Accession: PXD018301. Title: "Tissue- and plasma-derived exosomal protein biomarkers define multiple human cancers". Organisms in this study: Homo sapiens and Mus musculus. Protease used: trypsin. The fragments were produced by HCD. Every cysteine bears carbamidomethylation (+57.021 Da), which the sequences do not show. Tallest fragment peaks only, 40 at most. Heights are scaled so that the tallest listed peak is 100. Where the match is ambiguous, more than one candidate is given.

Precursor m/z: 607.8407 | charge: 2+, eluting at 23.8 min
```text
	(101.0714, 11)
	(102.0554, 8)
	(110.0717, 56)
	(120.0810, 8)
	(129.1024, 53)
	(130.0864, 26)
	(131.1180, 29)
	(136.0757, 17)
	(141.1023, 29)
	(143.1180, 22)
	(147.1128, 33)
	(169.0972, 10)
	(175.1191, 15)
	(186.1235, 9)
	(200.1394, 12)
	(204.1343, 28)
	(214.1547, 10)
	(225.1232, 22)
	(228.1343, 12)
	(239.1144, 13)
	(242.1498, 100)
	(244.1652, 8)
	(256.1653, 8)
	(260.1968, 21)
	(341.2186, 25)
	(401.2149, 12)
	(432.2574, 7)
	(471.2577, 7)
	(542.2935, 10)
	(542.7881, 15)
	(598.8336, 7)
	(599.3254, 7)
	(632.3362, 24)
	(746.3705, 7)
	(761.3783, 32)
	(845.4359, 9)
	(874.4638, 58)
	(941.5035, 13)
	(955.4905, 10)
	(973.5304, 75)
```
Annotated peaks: {"147.1128": "y1 +K", "432.2574": "y3 +RE", "632.3362": "y5 +AE", "761.3783": "y6 +E", "874.4638": "y7 +L", "973.5304": "y8 +V", "242.1498": "b2 +IQ", "341.2186": "b3 +V", "129.1024": "y1-H2O", "130.0864": "y1-NH3", "542.2935": "y9-H2O 2+", "542.7881": "y9-NH3 2+", "225.1232": "b2-NH3", "214.1547": "a2", "598.8336": "p-H2O 2+", "599.3254": "p-NH3 2+", "200.1394": "internal-QV-CO", "228.1343": "internal-QV", "101.0714": "immonium Q", "102.0554": "immonium E"}
Potential peptides:
1. IQVLEAEREK | 99%
Modified residues: none; Monoisotopic mass: 1213.6667 Da; Precursor error: +0.2 ppm; Share of listed intensity explained: 62%; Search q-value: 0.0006; From protein: Centrosomal protein of 55 kDa (Cep55, Q8BT07); Residues: 63-72; Taxon: Mus musculus; Precursor neutral mass: 1213.667 Da